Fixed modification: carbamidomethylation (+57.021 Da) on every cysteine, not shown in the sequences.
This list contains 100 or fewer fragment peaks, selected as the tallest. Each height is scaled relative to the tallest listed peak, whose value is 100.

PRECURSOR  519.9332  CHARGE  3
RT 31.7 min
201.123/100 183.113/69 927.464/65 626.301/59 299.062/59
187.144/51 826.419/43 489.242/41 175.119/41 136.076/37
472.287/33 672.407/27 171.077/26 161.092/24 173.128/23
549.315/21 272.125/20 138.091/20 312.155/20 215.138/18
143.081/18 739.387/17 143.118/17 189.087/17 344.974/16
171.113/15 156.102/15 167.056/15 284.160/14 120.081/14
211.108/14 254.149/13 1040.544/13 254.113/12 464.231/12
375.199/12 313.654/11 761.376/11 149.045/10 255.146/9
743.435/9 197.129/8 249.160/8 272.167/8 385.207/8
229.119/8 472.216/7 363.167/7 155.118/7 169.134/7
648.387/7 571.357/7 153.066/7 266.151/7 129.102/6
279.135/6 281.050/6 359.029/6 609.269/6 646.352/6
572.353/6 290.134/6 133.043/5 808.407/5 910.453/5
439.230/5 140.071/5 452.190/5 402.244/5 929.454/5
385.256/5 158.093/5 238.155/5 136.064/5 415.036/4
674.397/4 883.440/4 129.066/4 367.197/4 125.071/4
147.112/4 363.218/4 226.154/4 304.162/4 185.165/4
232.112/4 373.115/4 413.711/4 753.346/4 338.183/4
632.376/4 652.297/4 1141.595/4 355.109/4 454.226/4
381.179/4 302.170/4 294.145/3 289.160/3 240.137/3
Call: EVTSTITSLHNAER (0.99)
Elemental formula: C64H108N20O25 | Calculated mass: 1556.7794 Da | Backbone bonds with an ion: 11 of 13 | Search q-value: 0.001 | Protein's organism: Planoprotostelium fungivorum | Neutral mass: 1556.778 Da
Matched peaks:
- 201.123: a2
- 927.464: y8
- 626.301: y5
- 826.419: y7
- 489.242: y4
- 175.119: y1
- 272.125: internal TST-H2O
- 312.155: b3-H2O
- 739.387: y6
- 211.108: b2-H2O
- 1040.544: y9
- 464.231: y8²⁺
- 375.199: y3
- 313.654: y5²⁺
- 229.119: b2
- 472.216: y4-NH3
- 609.269: y5-NH3
- 290.134: internal TST
- 808.407: y7-H2O
- 439.230: internal TSLH
- 452.190: internal HNAE
- 158.093: y1-NH3
- 304.162: y2
- 413.711: y7²⁺
- 338.183: internal SLH
- 1141.595: y10
- 302.170: a3

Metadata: The sample was digested using trypsin. Acquired on Q Exactive HF.